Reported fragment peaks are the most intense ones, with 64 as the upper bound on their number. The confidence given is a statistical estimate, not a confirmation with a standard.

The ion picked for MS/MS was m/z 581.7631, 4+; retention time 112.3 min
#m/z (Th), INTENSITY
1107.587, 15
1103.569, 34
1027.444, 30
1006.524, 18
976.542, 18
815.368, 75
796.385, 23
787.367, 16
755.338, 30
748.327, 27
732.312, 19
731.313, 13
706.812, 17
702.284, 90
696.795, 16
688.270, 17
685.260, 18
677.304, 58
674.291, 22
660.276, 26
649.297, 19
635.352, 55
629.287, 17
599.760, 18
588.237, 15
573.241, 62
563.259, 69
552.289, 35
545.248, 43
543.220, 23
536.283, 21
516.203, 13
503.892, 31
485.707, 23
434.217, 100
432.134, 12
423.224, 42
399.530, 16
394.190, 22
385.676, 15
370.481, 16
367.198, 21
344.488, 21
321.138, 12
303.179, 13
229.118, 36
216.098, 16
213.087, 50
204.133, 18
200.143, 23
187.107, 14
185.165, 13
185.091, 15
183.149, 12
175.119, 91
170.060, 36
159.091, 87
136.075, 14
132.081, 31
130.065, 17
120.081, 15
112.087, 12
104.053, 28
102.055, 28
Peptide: WDRDELPDVIDALANEMQR with a calcium ion in place of two protons (+37.947 Da); the site is not settled
Certainty: 0.90
Protein: Glycerol-3-phosphate acyltransferase (plsB, P58130) | Residues: 657-675
Assigned peaks:
ion	m/z
imm(E)	102.055
imm(M)	104.053
imm(R-NH3)	112.087
imm(W)	159.091
y1	175.119
PD-CO internal	185.091
PD internal	213.087
y2	303.179
y3	434.217
DRDE internal	516.203
y9++	543.220
y4-H2O	545.248
y4	563.259
b4	573.241
y10++	599.760
y11++	649.297
y5-NH3	660.276
a5	674.291
y5	677.304
b5-NH3	685.260
b11-NH3++	688.270
b11++	696.795
b5	702.284
y12++	706.812
y6-NH3	731.313
b12++	732.312
y13++	755.338
b6	815.368
b8	1027.444

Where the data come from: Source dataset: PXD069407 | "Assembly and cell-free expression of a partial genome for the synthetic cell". The sample: material: cell-free expression reaction (PURE system); time: 16 h at 37 °C; extract: tryptic digest. The proteins underwent trypsin digestion. These spectra were measured on Q Exactive.